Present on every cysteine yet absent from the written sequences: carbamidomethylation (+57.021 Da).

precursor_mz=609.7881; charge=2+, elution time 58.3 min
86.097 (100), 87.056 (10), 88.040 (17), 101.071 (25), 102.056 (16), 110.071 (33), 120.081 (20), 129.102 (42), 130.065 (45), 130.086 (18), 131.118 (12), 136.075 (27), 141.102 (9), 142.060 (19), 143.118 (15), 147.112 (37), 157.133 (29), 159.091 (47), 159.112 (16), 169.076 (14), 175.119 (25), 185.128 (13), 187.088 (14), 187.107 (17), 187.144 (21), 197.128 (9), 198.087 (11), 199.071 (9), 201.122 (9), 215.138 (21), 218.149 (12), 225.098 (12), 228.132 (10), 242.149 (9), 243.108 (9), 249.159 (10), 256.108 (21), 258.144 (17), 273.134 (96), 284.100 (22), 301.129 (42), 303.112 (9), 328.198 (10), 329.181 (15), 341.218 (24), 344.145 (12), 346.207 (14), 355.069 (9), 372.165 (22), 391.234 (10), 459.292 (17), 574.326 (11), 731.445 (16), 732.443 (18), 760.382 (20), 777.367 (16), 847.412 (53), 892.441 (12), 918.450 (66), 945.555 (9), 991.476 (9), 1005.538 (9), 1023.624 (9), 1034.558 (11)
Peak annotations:
m/z 86.097: immonium L/I
m/z 273.134: a2
m/z 918.450: y9
m/z 847.412: y8
m/z 159.091: immonium W
m/z 301.129: b2
m/z 129.102: y1-H2O
m/z 147.112: y1
m/z 101.071: immonium Q
m/z 372.165: b3
m/z 284.100: b2-NH3
m/z 760.382: y7
m/z 130.086: y1-NH3
m/z 88.040: immonium D
m/z 459.292: y4
m/z 329.181: y3-NH3
m/z 346.207: y3
m/z 218.149: y2
m/z 328.198: y3-H2O
m/z 87.056: a1
m/z 201.122: y2-NH3
m/z 242.149: int. LQ
Proposed peptide: NWASGQ[+0.9840]DLQAK
Probability: 0.95
Other possibilities: none found
Mods: deamidation on Q6 | Theoretical neutral mass: 1217.5677 Da | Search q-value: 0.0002 | From protein: NADH dehydrogenase [ubiquinone] 1 alpha subcomplex subunit 7 (Ndufa7, Q9Z1P6) | Protein's organism: Mus musculus | Neutral mass: 1217.562 Da

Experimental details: The material is from Mus musculus. Conditions of this sample: genotype: wild type. Proteolysis was carried out with trypsin. Fragment spectra were generated by HCD and measured on Q Exactive Plus.